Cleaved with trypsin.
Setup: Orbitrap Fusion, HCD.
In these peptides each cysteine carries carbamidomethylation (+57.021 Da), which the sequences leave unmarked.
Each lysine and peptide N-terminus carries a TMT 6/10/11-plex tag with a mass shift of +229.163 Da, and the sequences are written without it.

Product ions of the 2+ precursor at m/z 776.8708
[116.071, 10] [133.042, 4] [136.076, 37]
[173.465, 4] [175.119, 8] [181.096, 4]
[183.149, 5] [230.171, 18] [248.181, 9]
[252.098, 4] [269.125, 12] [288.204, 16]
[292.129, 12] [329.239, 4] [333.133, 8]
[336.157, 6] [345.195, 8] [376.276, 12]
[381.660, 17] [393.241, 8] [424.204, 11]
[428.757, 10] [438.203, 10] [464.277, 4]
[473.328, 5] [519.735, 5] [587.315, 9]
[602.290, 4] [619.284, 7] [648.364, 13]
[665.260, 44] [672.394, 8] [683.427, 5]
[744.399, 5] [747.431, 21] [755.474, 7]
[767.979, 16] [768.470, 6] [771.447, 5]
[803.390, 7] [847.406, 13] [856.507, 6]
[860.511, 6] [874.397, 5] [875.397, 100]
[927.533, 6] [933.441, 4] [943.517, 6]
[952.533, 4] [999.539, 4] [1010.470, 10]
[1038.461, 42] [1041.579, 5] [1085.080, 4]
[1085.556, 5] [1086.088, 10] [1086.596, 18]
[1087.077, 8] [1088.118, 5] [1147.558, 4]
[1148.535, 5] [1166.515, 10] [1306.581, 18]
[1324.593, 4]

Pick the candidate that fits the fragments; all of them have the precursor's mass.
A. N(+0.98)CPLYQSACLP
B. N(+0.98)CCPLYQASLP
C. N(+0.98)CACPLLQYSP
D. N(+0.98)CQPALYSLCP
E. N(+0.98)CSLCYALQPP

Answer: B (N(+0.98)CCPLYQASLP).

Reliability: 99%
Fragment annotation:
mz,ion
116.071,y1
133.042,C(cam) immonium
136.076,Y immonium
230.171,intact tag
345.195,b1
665.260,b3
847.406,a5
875.397,b5
1010.470,a6
1038.461,b6
1166.515,b7
1306.581,b9-H2O
1324.593,b9